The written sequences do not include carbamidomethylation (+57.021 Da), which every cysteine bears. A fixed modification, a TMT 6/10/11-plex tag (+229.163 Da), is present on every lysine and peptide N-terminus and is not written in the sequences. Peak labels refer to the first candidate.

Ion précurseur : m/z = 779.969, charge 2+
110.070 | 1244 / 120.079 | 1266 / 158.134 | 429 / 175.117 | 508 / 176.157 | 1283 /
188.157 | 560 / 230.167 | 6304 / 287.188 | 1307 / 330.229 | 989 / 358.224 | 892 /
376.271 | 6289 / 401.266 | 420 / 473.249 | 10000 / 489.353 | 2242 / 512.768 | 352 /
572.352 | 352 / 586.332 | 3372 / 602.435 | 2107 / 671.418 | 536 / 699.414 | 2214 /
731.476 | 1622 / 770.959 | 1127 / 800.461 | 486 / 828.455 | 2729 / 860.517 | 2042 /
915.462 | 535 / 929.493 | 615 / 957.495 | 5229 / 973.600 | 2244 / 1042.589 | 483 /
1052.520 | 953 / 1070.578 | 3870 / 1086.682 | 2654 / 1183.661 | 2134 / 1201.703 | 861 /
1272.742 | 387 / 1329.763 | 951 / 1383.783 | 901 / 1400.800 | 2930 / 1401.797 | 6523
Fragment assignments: 376.271 is y1 +K, 489.353 is y2 +I, 602.435 is y3 +L, 731.476 is y4 +E, 860.517 is y5 +E, 973.600 is y6 +L, 1086.682 is y7 +I, 1201.703 is y8 +D, 1272.742 is y9 +A, 287.188 is b1 +G, 358.224 is b2 +A, 473.249 is b3 +D, 586.332 is b4 +I, 699.414 is b5 +L, 828.455 is b6 +E, 957.495 is b7 +E, 1070.578 is b8 +L, 1183.661 is b9 +I, 330.229 is a2, 671.418 is a5, 800.461 is a6, 1042.589 is a8, 770.959 is precursor-H2O^2, 230.167 is intact tag
ID: GADILEELIK, 90%
Chemical formula: C65[13C]8H125N13[15N]2O21 | Calculated monoisotopic mass: 1557.9384 Da | Explained intensity: 76% | Backbone bonds with an ion: 9 of 9 | From protein: Tetratricopeptide repeat protein 37 (NEMVEDRAFT_v1g116212, A7SF84) | Location: 133-142 | Species: Nematostella vectensis | Neutral mass: 1557.923 Da

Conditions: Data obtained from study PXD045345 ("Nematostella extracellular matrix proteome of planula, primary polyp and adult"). The biological source of the sample is Nematostella vectensis. The sample: material: decellularized mesoglea (extracellular matrix). The proteins had been digested by trypsin. Spectra were acquired on Q Exactive.